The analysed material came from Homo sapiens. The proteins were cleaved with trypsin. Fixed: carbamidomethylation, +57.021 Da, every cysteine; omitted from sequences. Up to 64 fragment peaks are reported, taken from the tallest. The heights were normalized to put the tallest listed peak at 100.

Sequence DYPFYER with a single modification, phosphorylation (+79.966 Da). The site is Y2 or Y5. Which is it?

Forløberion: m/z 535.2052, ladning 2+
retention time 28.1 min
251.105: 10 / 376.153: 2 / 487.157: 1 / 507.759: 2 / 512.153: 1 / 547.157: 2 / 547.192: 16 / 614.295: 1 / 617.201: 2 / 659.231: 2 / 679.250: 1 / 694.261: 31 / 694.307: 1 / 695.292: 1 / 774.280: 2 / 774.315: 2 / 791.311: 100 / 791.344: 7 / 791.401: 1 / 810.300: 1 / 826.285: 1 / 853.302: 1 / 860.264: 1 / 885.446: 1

It is on Y5, making the peptide DYPFY(ph)ER. Y5, not Y2, is consistent with y3 at 547.192, y4 at 694.261 and y5 at 791.311.

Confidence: 99%
Annotated peaks: {"547.192": "y3", "694.261": "y4", "791.311": "y5", "376.153": "b3", "774.280": "y5-NH3", "251.105": "a2", "617.201": "internal PFY(ph)E"}